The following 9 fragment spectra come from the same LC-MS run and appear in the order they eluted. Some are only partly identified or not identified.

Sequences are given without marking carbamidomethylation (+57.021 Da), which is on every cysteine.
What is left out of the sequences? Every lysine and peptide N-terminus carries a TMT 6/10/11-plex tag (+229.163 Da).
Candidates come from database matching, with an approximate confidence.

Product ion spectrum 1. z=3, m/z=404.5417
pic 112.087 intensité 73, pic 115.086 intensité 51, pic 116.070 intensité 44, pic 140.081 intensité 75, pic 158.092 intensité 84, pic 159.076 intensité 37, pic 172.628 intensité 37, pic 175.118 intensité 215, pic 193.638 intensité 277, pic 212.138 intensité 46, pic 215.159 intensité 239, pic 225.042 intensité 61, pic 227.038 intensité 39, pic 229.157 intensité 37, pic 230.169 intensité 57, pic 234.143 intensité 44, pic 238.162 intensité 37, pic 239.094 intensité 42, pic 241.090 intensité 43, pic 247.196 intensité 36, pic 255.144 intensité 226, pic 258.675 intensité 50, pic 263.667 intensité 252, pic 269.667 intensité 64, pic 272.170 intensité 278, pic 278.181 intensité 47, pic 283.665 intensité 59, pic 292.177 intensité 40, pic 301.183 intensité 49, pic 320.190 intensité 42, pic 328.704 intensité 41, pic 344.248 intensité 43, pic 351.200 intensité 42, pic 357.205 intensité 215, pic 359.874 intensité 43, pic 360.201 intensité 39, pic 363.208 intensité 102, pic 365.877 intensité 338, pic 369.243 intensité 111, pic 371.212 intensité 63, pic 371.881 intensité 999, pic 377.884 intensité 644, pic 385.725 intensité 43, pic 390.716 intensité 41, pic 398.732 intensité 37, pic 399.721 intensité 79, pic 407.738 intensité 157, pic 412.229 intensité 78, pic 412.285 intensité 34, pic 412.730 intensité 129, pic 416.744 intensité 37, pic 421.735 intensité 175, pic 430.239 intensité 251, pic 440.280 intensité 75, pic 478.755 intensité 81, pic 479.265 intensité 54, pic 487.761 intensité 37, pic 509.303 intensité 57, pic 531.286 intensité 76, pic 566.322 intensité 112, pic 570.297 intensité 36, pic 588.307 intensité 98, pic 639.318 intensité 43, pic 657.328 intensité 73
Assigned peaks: 112.087 = Imm-R-NH3, 158.092 = y1-NH3, 159.076 = int GT, 175.118 = y1, 193.638 = b1++, 229.157 = b2++, 230.169 = cleaved tag, 255.144 = y2-NH3, 263.667 = b3-H3PO4++, 272.170 = y2, 292.177 = b4-H3PO4++, 371.212 = b6-H3PO4++, 371.881 = p-H3PO4+++, 412.229 = y4-H2O, 421.735 = b7-H3PO4++, 430.239 = y4, 440.280 = b2-NH3, 531.286 = y5, 570.297 = y6-H2O, 588.307 = y6, 657.328 = y7-H3PO4
Candidate sequences:
1) RAS(+79.97)GTGTPR | 99%
Mods: phosphorylation on S3 | Molecular formula: C43[13C]4H84N16[15N]O18P | Precursor error: +0.8 ppm

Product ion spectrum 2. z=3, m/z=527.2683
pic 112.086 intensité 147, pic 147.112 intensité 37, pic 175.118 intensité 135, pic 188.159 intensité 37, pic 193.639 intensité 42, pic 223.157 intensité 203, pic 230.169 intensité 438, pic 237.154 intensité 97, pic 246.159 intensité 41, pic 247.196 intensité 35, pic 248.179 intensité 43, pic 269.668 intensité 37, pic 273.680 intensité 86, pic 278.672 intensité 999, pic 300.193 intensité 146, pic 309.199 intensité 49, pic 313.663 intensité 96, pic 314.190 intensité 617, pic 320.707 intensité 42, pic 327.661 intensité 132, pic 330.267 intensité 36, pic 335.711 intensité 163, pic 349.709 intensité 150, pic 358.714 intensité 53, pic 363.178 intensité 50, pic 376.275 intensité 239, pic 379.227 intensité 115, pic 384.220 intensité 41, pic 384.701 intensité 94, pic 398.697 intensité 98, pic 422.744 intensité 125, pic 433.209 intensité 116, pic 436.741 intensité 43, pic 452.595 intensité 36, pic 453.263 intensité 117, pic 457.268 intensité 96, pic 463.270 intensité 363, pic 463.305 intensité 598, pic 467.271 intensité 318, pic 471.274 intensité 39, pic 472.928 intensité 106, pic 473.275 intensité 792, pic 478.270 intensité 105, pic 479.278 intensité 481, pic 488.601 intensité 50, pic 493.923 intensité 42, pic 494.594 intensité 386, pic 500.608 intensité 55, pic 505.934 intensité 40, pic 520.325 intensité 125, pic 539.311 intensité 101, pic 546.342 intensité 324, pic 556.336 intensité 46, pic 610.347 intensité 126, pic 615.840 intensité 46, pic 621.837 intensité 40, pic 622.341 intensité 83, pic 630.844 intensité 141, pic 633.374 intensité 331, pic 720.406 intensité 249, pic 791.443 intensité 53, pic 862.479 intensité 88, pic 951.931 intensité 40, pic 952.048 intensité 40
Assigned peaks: 112.086 = Imm-R-NH3, 193.639 = b1++, 230.169 = cleaved tag, 237.154 = b2++, 278.672 = b3-H3PO4++, 314.190 = b4-H3PO4++, 327.661 = b3++, 349.709 = b5-H3PO4++, 363.178 = b4++, 376.275 = y1, 398.697 = b5++, 433.209 = b6-H2O++, 436.741 = b7-H3PO4++, 463.305 = y2, 505.934 = p-CH4SO+++, 546.342 = y3-CH4SO, 556.336 = b3-H3PO4, 633.374 = y4-CH4SO, 720.406 = y5-CH4SO, 791.443 = y6-CH4SO, 862.479 = y7-CH4SO
Candidate sequences:
1) RST(+79.97)AASSM(+15.99)SK | 95%
2) RS(+79.97)TAASSM(+15.99)SK | 5%
The site of the modification is ambiguous.
Mods: phosphorylation on T3 and oxidation on M8 | Molecular formula: C55[13C]8H113N16[15N]2O24PS | Precursor error: -0.7 ppm

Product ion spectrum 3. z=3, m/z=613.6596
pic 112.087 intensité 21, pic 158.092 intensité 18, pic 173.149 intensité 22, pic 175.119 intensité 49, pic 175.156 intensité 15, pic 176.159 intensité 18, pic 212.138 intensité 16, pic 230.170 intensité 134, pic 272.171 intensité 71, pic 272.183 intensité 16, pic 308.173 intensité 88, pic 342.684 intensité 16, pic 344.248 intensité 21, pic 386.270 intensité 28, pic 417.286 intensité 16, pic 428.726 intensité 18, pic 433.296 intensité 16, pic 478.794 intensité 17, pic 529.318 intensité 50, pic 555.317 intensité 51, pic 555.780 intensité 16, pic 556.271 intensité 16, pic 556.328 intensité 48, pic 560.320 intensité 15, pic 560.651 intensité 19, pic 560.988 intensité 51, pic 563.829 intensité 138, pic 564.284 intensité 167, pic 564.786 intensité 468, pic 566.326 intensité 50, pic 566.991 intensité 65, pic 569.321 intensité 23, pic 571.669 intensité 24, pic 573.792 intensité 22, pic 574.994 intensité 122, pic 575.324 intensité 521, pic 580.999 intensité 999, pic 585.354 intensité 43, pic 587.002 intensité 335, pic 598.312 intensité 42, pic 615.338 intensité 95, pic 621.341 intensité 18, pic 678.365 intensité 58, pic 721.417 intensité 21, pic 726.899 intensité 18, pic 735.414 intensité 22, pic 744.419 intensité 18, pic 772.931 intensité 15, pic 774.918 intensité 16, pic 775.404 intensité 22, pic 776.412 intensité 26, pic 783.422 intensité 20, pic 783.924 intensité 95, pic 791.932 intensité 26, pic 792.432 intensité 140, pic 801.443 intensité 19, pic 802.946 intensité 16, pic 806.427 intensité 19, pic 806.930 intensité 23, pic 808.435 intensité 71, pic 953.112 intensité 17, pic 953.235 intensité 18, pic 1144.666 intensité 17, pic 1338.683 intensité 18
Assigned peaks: 112.087 = Imm-R-NH3, 158.092 = y1-NH3, 175.119 = y1, 230.170 = cleaved tag, 272.171 = y2, 308.173 = b3++, 342.684 = b4-H3PO4++, 386.270 = b1, 428.726 = b6-H3PO4++, 478.794 = y6++, 529.318 = y7++, 563.829 = y8-H3PO4++, 580.999 = p-H3PO4+++, 598.312 = b3-NH3, 615.338 = b3, 621.341 = y9-H3PO4++, 678.365 = y10-H3PO4++, 735.414 = b9-H3PO4++
Candidate sequences:
1) RNDS(+79.97)TAQQKPR | 98%
Mods: phosphorylation on S4 | Molecular formula: C67[13C]8H130N23[15N]2O26P | Precursor error: +0.2 ppm

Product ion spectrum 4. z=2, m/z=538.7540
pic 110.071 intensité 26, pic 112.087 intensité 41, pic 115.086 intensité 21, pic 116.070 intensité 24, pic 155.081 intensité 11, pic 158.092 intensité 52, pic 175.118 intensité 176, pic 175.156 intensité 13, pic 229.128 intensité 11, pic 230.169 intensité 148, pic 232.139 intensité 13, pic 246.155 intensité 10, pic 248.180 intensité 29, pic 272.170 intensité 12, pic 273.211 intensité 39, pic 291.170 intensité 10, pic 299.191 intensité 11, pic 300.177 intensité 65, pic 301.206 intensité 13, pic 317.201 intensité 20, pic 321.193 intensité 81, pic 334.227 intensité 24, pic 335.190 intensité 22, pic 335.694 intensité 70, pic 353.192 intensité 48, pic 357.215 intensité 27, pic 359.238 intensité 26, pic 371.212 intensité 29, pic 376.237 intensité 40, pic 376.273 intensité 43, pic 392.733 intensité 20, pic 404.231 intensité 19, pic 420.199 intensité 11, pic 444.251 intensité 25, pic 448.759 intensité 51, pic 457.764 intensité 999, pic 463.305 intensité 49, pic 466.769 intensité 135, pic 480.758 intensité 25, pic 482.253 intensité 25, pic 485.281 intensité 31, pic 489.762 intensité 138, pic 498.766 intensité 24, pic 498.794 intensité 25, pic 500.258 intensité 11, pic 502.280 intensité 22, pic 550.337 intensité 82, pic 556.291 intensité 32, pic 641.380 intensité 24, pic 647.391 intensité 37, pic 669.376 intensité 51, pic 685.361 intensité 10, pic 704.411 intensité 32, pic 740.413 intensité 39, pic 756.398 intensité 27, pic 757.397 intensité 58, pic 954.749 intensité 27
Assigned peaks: 112.087 = Imm-R-NH3, 158.092 = y1-NH3, 175.118 = y1, 229.128 = y2-NH3, 230.169 = cleaved tag, 246.155 = y2, 317.201 = b1, 359.238 = y3, 376.237 = a2, 404.231 = b2, 489.762 = p-H3PO4++
Candidate sequences:
1) SSM(+15.99)S(+79.97)LAR | 85%
2) SS(+79.97)M(+15.99)SLAR | 10%
The site of the modification is ambiguous.
Mods: oxidation on M3 and phosphorylation on S4 | Molecular formula: C37[13C]4H75N11[15N]O17PS | Precursor error: -0.1 ppm

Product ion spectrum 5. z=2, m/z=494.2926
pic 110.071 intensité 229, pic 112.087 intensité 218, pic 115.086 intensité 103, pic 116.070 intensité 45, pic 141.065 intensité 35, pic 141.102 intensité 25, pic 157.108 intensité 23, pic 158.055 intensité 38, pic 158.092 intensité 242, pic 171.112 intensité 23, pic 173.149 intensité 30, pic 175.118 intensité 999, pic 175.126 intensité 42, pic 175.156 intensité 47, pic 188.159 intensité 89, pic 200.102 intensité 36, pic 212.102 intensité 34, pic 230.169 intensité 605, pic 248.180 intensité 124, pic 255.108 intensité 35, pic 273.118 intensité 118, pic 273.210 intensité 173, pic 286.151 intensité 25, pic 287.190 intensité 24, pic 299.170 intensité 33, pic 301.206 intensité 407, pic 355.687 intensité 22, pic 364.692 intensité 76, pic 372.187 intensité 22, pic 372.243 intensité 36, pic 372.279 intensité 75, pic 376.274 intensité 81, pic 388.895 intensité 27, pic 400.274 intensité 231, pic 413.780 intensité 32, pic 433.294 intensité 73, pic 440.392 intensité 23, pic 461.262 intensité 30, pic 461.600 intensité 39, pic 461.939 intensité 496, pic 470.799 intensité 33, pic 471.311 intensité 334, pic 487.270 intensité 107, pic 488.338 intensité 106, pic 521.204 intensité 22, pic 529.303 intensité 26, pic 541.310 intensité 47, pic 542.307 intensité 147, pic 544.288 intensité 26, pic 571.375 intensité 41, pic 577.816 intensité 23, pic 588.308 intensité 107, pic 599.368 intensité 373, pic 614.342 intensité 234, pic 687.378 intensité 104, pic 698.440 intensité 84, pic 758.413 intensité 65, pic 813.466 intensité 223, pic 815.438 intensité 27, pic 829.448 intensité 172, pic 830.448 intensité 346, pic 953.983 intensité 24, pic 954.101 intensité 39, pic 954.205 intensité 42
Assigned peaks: 112.087 = Imm-R-NH3, 157.108 = y1-H2O, 158.092 = y1-NH3, 171.112 = int VA, 175.118 = y1, 200.102 = int AQ, 230.169 = cleaved tag, 273.118 = y2-NH3, 273.210 = a1, 299.170 = int VAQ, 301.206 = b1, 372.187 = y3-NH3, 372.279 = a2, 400.274 = b2, 471.311 = b3, 571.375 = a4, 588.308 = y5, 599.368 = b4, 687.378 = y6, 698.440 = b5, 813.466 = b6
Candidate sequences:
1) AVAQVDR | 95%
Mods: only the fixed ones | Molecular formula: C39[13C]4H75N12[15N]O13 | Precursor error: -0.5 ppm

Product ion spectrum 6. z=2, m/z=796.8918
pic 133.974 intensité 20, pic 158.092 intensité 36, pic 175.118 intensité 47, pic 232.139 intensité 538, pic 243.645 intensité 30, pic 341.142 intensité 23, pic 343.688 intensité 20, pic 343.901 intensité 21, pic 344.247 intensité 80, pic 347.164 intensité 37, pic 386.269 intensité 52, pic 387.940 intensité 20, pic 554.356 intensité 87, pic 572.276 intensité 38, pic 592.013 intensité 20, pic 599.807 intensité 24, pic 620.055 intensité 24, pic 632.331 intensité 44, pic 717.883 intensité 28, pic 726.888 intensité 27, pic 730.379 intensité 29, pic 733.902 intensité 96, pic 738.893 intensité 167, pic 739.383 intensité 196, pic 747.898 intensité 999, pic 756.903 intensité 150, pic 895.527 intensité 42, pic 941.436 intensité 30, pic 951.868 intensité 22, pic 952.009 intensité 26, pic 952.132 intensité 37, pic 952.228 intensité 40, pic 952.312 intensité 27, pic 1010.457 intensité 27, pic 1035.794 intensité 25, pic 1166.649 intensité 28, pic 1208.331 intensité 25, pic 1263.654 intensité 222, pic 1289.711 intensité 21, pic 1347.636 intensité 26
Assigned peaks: 158.092 = y1-NH3, 175.118 = y1, 232.139 = y2, 341.142 = int PGAD, 347.164 = y3, 386.269 = b1, 554.356 = b3-H3PO4, 572.276 = y6, 632.331 = b12-H3PO4++, 747.898 = p-H3PO4++, 941.436 = y11, 1010.457 = y12-H3PO4, 1263.654 = b12-H3PO4
Candidate sequences:
1) RVS(+79.97)GSGPAPGADGR | 98%
Mods: phosphorylation on S3 | Molecular formula: C59[13C]4H107N21[15N]O24P | Precursor error: +1.2 ppm

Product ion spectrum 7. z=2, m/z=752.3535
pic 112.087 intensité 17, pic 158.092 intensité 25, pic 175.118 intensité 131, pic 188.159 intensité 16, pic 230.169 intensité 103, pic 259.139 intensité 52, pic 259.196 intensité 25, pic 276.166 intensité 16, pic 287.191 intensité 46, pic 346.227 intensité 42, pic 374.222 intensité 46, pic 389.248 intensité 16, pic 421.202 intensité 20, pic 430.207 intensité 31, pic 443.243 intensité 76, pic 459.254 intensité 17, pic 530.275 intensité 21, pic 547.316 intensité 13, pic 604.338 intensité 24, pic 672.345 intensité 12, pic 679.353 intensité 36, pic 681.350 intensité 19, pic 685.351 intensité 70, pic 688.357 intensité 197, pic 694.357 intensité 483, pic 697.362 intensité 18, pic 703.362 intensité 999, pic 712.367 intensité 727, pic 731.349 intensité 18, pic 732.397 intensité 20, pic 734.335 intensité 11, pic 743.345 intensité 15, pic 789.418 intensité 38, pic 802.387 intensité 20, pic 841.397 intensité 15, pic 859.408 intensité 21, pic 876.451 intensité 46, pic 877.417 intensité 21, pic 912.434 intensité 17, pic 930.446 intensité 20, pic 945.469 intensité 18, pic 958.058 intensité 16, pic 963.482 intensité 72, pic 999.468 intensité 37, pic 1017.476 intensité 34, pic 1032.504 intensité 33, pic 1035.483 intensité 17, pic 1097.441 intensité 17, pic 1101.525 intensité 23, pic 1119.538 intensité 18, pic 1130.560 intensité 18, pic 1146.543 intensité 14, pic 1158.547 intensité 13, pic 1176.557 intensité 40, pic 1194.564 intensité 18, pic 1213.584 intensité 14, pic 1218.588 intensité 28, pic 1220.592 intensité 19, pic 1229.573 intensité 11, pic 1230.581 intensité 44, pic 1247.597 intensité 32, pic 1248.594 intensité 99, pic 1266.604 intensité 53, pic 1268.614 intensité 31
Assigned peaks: 112.087 = Imm-R-NH3, 158.092 = y1-NH3, 175.118 = y1, 230.169 = cleaved tag, 259.139 = y2-NH3, 259.196 = a1, 276.166 = y2, 287.191 = b1, 346.227 = a2, 374.222 = b2, 389.248 = y3, 443.243 = b3-H3PO4, 459.254 = y4-NH3, 530.275 = b4-H3PO4, 547.316 = y5, 604.338 = y6, 703.362 = p-H3PO4++, 731.349 = b7-H3PO4, 732.397 = y8, 743.345 = p-H2O++, 789.418 = y9, 802.387 = b8-H3PO4, 859.408 = b9-H3PO4, 876.451 = y10, 930.446 = b10-H3PO4, 945.469 = y11-H2O, 963.482 = y11, 1017.476 = b11-H3PO4, 1032.504 = y12-H3PO4, 1097.441 = b11-H2O, 1119.538 = y13-H3PO4, 1130.560 = b12-H3PO4
Candidate sequences:
1) GSS(+79.97)SSGGAGASLTR | 95%
Mods: phosphorylation on S3 | Molecular formula: C53[13C]4H100N18[15N]O26P | Precursor error: -0.3 ppm

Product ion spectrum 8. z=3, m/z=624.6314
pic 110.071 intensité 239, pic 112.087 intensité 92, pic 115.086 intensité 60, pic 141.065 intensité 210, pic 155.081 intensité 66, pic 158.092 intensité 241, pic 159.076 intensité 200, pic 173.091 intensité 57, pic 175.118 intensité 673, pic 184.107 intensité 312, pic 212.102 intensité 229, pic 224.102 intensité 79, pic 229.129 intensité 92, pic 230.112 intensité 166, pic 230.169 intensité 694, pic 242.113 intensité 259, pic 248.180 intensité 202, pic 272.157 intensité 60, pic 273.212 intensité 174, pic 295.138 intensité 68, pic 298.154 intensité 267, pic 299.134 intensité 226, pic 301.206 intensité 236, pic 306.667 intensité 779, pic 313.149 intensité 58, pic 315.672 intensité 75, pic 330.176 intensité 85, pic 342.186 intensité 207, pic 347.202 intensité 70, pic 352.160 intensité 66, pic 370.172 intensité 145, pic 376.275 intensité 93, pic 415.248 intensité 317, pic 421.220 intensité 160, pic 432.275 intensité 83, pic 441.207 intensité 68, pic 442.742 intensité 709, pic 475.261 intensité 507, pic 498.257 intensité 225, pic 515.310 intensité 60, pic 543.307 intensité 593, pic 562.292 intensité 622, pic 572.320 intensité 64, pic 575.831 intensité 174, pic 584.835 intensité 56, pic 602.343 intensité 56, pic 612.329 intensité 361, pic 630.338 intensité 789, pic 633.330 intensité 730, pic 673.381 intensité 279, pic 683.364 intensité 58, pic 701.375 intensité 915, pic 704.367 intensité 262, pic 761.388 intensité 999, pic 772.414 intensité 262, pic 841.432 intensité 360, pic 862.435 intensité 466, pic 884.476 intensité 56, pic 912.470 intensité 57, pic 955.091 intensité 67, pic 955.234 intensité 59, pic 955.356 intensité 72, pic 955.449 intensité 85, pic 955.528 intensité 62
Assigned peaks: 112.087 = Imm-R-NH3, 141.065 = int SA-H2O, 155.081 = int AT-H2O, 158.092 = y1-NH3, 159.076 = int SA, 173.091 = int AT, 175.118 = y1, 212.102 = int SAA-H2O, 229.129 = y2-NH3, 230.112 = int SAA, 230.169 = cleaved tag, 273.212 = a1, 301.206 = b1, 330.176 = y3-NH3, 347.202 = y3, 415.248 = b2, 475.261 = y5, 515.310 = a3, 543.307 = b3, 562.292 = y6, 602.343 = a4, 612.329 = b4-H2O, 630.338 = b4, 633.330 = y7, 673.381 = a5, 683.364 = b5-H2O, 701.375 = b5, 704.367 = y8, 761.388 = y9, 772.414 = b6, 841.432 = b7-H3PO4, 862.435 = y10, 912.470 = b8-H3PO4
Candidate sequences:
1) ANQSAAS(+79.97)ATGAASGATAR | 99%
Mods: phosphorylation on S7 | Molecular formula: C68[13C]4H124N24[15N]O31P | Precursor error: -0.7 ppm

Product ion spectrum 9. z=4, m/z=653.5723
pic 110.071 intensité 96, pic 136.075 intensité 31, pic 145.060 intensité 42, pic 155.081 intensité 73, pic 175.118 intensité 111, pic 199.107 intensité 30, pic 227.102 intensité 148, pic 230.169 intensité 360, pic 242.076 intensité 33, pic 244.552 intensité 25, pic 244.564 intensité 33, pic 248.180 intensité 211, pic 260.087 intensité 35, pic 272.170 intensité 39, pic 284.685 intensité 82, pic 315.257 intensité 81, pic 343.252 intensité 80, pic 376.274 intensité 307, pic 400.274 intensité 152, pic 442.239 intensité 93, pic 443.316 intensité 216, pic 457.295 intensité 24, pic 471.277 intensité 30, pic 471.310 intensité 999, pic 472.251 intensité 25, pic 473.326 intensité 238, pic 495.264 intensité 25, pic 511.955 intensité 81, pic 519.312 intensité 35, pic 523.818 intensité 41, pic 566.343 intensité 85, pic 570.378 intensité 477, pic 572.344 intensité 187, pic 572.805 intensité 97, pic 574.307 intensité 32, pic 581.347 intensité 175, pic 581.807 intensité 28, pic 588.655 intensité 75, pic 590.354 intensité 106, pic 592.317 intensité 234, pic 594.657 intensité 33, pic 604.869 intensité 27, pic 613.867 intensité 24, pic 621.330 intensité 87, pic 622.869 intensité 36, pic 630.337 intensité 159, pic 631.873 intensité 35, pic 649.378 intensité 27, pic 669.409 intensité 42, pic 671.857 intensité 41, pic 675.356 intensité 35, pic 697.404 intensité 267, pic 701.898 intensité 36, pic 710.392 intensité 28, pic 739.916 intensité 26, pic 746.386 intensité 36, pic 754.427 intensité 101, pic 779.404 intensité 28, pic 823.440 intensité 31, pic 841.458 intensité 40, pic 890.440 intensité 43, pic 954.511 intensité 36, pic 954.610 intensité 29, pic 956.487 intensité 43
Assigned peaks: 145.060 = int GS, 199.107 = int PE-CO, 227.102 = int PE, 230.169 = cleaved tag, 242.076 = int GSD-H2O, 260.087 = int GSD, 315.257 = a1, 343.252 = b1, 376.274 = y1, 400.274 = b2, 443.316 = a3, 471.310 = b3, 473.326 = y2, 570.378 = y3, 572.805 = y8-H2O++, 581.347 = y9-H3PO4++, 581.807 = y8++, 621.330 = y9-H2O++, 630.337 = y9++, 669.409 = a5, 671.857 = y10-H3PO4++, 697.404 = b5, 754.427 = b6, 779.404 = y13-H3PO4++, 823.440 = b7-H2O, 841.458 = b7, 956.487 = b8
Candidate sequences:
1) LGAPEGSDGSAT(+79.97)PPRAST(+79.97)PPK | 45%
2) LGAPEGSDGS(+79.97)ATPPRAST(+79.97)PPK | 20%
3) LGAPEGSDGSAT(+79.97)PPRAS(+79.97)TPPK | 20%
4) LGAPEGSDGS(+79.97)ATPPRAS(+79.97)TPPK | 5%
The site of the modification is ambiguous.

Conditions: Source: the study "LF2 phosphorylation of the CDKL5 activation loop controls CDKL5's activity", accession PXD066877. The specimen is from Chlamydomonas reinhardtii. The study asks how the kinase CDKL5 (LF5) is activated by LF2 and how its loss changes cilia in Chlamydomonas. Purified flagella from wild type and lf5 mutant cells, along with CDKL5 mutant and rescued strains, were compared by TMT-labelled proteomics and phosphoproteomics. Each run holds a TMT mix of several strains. Experimental condition: method: TMT 6-plex, Q Exactive Plus. Proteolytic enzyme: trypsin. Fragment ions were generated by HCD.